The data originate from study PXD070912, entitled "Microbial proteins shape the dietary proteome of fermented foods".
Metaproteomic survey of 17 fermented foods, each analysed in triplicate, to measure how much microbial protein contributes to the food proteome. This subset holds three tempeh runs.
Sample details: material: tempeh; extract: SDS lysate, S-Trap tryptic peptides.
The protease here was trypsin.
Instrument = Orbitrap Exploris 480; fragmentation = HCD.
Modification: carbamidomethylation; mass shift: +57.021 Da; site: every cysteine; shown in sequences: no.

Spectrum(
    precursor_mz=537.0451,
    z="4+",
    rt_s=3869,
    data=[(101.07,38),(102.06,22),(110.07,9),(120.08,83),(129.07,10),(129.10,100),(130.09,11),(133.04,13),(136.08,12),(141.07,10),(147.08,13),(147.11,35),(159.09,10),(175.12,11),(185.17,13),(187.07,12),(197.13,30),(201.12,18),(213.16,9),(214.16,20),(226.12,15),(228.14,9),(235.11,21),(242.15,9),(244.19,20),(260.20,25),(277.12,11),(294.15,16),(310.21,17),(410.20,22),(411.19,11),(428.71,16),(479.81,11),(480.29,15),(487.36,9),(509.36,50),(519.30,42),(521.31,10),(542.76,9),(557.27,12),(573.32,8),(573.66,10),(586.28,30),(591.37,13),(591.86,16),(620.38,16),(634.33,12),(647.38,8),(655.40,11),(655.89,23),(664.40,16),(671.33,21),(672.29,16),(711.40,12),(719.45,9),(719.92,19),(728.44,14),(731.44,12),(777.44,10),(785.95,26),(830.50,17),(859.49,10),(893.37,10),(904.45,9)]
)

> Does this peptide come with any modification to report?
The answer is no.

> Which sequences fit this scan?
QLADFDQQQIKVEDVKLK (near certain, 99%)

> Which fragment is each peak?
a1 at 101.07, Imm-E at 102.06, Imm-F at 120.08, y1-18 at 129.10, y1-17 at 130.09, y1 at 147.11, internal AD at 187.07, a2 at 214.16, b2 at 242.15, y4^2 at 244.19, y2 at 260.20, b4-18 at 410.20, b4-17 at 411.19, y8^2 at 479.81, y4 at 487.36, b5-18 at 557.27, y14^3 at 573.32, y14^3 iso1 at 573.66, y10-18^2 at 591.37, y10-17^2 at 591.86, y11-18^2 at 655.40, y11-17^2 at 655.89, y11^2 at 664.40, b6-18 at 672.29, y12-17^2 at 719.92, y12^2 at 728.44, y6 at 731.44, y13-17^2 at 777.44, y13^2 at 785.95, y7 at 830.50, y14^2 at 859.49
Likely also present: KSSDDISCVVVKFQ (3+), giving y1 at 147.08, y2 at 294.15, y4 at 521.31, y5 at 620.38, y6 at 719.45, b8 at 893.37